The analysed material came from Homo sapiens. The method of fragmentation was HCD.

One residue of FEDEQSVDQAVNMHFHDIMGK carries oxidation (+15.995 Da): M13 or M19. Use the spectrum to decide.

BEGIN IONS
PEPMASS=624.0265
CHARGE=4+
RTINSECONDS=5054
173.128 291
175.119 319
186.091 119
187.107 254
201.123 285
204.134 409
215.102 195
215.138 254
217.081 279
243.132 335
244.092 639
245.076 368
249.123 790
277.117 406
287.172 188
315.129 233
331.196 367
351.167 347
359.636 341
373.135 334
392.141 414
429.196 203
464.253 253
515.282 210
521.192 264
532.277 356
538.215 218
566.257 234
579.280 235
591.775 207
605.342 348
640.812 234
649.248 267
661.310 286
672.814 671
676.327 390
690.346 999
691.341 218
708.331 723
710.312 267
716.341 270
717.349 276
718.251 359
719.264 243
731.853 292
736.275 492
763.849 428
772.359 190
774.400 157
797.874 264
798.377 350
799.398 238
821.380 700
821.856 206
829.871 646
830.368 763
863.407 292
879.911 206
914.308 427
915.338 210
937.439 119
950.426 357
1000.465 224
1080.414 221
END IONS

y3+ at 351.167, y6+ at 716.341 and y7+ at 863.407 will fit M19 but will not fit M13. The residue carrying it is M19: FEDEQSVDQAVNMHFHDIM[Oxidation]GK.

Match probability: 0.99
Annotated peaks: [(187.107, "y2-NH3+"), (204.134, "y2+"), (249.123, "a2+"), (277.117, "b2+"), (287.172, "y3-CH4SO+"), (315.129, "int DQA"), (351.167, "y3+"), (373.135, "int DEQ"), (392.141, "b3+"), (464.253, "y4+"), (515.282, "y5-CH4SO+"), (521.192, "b4+"), (566.257, "y9++"), (579.280, "y5+"), (640.812, "y11-CH4SO++"), (649.248, "b5+"), (672.814, "y11++"), (676.327, "y12-CH4SO++"), (708.331, "y12++"), (716.341, "y6+"), (736.275, "b6+"), (763.849, "y13-NH3++"), (772.359, "y13++"), (797.874, "y14-CH4SO++"), (798.377, "y14-CH4SO++ iso1"), (829.871, "y14++"), (830.368, "y14++ iso1"), (863.407, "y7+"), (1000.465, "y8+")]